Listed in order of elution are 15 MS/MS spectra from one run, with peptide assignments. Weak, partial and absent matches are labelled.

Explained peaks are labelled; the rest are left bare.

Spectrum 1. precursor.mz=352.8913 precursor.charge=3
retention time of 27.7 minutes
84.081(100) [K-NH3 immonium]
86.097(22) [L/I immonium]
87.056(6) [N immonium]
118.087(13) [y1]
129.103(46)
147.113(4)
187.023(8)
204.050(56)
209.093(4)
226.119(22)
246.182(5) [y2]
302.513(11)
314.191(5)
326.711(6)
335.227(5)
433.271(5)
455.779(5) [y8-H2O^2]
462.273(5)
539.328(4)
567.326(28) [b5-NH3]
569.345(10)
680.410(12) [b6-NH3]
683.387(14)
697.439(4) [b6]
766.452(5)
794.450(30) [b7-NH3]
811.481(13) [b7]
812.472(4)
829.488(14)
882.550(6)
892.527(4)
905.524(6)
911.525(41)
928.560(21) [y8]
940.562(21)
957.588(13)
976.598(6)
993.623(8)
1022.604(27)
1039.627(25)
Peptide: KLRGEINKV - firm, 99%
Theoretical neutral mass: 1055.6451 Da

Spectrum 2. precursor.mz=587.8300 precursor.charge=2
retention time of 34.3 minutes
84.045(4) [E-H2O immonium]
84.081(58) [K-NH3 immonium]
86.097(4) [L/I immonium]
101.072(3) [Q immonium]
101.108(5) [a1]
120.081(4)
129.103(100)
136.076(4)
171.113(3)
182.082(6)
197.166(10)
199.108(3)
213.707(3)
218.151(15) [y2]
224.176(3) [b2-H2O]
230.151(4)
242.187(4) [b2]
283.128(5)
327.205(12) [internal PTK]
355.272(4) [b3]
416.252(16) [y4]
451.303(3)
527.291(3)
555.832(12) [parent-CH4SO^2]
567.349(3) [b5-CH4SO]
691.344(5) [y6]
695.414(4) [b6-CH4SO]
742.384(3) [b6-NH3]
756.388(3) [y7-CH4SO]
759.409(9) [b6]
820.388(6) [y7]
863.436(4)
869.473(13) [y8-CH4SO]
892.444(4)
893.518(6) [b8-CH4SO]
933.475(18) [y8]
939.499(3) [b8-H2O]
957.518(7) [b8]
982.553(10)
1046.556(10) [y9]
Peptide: KLLEM[Oxidation]QPTKA - firm, 99%
Theoretical neutral mass: 1173.6427 Da

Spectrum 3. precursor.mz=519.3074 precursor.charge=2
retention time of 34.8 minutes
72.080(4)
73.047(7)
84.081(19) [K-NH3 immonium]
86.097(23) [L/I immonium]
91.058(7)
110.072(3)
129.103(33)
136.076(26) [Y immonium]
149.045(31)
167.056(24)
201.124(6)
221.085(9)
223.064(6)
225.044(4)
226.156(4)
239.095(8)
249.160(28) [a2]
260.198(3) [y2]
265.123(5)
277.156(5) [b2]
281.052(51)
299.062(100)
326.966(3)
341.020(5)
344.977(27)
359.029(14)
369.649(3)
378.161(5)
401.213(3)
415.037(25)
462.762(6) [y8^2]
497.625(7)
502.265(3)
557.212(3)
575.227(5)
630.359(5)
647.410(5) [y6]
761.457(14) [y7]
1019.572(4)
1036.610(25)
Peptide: LYNGKTTKL - firm, 98%
Theoretical neutral mass: 1036.5917 Da

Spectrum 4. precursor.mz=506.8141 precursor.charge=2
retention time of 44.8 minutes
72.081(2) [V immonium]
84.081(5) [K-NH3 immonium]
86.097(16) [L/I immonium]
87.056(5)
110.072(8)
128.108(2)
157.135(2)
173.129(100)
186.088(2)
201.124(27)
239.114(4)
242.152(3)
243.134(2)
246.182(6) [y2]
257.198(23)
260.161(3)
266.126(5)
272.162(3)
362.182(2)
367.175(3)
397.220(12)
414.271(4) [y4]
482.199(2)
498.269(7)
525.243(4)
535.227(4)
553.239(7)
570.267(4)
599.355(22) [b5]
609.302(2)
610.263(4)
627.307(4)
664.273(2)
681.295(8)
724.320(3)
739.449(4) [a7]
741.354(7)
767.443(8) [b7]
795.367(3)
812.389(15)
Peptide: RILTDPAKV - fair, 75%

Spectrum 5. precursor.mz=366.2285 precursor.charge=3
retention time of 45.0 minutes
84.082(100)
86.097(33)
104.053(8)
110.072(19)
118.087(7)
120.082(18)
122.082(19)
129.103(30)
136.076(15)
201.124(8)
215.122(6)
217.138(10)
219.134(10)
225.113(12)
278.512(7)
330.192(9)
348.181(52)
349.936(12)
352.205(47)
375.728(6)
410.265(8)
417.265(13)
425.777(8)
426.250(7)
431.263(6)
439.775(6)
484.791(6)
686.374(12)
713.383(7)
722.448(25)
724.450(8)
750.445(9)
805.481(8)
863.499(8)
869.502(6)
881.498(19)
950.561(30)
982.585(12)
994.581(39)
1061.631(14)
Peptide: unassigned

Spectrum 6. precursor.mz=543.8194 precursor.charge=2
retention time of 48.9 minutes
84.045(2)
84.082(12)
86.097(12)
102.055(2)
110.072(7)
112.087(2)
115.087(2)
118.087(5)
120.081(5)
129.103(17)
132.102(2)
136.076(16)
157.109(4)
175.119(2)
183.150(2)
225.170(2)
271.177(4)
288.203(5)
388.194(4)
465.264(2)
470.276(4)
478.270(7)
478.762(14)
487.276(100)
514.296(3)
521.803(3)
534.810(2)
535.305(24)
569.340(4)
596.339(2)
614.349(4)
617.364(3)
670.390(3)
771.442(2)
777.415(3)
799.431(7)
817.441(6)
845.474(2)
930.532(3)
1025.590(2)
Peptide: not identified

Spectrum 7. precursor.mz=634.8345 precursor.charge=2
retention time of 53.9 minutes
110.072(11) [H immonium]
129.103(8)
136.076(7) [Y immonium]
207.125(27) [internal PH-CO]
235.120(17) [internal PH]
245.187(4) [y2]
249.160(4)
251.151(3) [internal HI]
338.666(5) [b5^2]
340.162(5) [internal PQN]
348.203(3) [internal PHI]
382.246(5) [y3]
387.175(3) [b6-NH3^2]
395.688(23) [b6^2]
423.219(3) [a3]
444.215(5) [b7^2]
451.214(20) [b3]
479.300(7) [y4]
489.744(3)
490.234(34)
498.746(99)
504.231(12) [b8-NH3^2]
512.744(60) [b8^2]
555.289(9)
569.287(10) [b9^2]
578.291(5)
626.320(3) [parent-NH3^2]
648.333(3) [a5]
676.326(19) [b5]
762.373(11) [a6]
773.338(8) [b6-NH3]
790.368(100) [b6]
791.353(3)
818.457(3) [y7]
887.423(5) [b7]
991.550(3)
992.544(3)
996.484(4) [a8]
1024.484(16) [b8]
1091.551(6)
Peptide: RYMPQNPHII - firm, 99%
Theoretical neutral mass: 1267.6496 Da

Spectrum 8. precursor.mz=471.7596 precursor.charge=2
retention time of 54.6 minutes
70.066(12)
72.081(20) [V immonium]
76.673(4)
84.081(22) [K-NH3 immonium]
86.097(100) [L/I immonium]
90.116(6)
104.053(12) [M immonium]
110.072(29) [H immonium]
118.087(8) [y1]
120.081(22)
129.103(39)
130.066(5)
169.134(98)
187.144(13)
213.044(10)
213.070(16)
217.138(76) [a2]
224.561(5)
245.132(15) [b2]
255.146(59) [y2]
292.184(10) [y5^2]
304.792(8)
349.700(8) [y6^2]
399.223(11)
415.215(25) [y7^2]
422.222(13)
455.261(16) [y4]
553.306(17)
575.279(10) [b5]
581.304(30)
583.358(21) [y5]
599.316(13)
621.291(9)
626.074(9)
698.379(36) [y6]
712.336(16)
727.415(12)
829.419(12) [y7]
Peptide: LMDKSLHV - firm, 99%
Theoretical neutral mass: 941.5004 Da

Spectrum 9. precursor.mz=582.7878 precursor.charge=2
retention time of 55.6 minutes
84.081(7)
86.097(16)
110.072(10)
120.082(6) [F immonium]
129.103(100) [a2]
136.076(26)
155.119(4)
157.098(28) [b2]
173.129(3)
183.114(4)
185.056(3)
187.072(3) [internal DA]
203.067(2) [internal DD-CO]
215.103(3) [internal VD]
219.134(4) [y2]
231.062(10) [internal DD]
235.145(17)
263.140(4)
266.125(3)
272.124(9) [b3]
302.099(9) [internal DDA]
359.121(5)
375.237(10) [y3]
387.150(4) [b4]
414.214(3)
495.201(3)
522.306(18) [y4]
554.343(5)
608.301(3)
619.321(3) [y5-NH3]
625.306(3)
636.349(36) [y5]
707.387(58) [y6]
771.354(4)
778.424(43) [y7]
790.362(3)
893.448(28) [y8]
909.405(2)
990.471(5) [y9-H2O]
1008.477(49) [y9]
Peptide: GVDDAANFRTV - firm, 99%
Theoretical neutral mass: 1163.5571 Da

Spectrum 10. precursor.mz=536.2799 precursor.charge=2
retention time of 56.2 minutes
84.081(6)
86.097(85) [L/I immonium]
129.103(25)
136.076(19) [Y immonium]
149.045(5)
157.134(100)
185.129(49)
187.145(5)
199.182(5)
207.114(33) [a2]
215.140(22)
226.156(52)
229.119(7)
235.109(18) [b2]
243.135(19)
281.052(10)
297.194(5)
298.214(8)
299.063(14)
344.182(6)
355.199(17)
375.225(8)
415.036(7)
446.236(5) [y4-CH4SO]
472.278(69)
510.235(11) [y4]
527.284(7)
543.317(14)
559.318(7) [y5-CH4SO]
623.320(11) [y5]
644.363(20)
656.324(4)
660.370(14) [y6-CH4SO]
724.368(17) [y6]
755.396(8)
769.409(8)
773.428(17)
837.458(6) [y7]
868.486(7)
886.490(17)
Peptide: AYLTLTSRM[Oxidation] - firm, 98%
Theoretical neutral mass: 1070.5430 Da

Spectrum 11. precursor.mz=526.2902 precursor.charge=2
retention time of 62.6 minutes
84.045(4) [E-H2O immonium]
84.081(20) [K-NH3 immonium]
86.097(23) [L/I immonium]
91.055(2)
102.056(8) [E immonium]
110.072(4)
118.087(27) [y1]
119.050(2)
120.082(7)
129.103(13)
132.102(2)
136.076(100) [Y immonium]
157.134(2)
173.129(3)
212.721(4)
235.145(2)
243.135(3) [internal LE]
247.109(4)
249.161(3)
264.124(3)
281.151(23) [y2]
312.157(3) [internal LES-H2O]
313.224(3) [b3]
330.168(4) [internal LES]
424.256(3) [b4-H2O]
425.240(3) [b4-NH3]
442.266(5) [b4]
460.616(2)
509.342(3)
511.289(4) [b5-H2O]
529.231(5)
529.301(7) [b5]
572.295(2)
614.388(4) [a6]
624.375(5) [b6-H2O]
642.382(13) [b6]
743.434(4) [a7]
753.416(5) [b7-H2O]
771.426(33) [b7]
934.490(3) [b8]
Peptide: KALESIEYV - firm, 99%
Theoretical neutral mass: 1050.5597 Da

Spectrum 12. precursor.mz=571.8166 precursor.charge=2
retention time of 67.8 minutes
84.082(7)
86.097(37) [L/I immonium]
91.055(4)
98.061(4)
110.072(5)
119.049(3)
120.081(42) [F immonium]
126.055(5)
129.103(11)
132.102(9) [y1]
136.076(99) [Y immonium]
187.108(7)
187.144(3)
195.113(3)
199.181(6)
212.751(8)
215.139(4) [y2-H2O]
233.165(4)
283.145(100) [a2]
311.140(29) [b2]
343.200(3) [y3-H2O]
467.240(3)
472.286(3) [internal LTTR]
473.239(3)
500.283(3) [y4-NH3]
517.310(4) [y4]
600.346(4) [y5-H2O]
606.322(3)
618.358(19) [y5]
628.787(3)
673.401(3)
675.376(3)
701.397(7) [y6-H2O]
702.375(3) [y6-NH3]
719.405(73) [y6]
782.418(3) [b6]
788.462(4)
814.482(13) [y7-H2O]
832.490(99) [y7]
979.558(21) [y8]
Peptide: YFLTTRQTL - firm, 99%
Theoretical neutral mass: 1141.6132 Da

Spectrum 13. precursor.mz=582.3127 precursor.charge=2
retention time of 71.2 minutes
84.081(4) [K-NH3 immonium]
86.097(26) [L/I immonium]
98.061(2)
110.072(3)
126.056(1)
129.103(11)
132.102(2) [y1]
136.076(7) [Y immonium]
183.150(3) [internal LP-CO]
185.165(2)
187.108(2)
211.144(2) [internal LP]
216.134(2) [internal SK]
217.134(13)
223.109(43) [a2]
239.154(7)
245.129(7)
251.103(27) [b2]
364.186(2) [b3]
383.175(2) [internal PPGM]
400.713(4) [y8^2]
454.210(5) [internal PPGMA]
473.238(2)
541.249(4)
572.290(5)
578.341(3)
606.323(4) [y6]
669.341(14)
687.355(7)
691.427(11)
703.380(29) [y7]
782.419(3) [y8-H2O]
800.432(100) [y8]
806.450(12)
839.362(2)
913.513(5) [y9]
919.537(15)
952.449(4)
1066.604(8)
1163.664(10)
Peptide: SYLPPGMASKI - firm, 99%
Theoretical neutral mass: 1162.6056 Da
Further peaks fit a co-eluting peptide: PFLDIQKRF (2+, m/z 582.33): b2 245.13, b4 473.24, y4 578.34, y5 691.43, y6 806.45, y7 919.54, y8 1066.60

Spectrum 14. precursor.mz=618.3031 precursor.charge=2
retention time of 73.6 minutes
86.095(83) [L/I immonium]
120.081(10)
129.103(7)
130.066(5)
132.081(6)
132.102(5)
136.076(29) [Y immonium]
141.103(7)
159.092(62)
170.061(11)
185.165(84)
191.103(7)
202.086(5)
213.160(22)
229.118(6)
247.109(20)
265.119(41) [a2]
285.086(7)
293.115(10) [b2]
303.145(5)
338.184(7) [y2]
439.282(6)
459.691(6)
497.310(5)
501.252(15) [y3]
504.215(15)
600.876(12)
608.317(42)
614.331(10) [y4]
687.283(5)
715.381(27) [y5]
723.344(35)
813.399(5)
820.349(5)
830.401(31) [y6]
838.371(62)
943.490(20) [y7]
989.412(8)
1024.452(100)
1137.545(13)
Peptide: EYLDTLYRY - firm, 99%
Theoretical neutral mass: 1234.5870 Da

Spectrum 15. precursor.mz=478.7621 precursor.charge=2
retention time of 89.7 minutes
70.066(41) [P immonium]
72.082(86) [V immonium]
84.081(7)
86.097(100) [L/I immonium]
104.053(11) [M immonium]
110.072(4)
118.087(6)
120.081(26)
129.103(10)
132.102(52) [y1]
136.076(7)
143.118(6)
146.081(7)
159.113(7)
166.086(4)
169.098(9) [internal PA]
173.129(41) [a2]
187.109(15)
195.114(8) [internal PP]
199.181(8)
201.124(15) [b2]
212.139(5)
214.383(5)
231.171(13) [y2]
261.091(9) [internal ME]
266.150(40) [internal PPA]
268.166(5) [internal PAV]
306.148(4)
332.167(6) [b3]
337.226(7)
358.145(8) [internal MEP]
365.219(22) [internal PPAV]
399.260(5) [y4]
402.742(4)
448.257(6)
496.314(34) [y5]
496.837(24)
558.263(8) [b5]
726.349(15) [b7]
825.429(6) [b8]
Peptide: SLMEPPAVL - firm, 99%
Theoretical neutral mass: 955.5049 Da

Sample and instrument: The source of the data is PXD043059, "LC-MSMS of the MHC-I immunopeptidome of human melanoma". Sample: Homo sapiens. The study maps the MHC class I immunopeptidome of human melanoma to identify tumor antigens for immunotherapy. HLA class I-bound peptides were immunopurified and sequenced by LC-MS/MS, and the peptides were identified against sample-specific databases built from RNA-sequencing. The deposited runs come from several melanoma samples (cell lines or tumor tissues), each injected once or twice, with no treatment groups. Sample conditions: extract: MHC class I immunoprecipitated peptides. Sample preparation did not include digestion with a protease. What were the spectra measured on? orbitrap.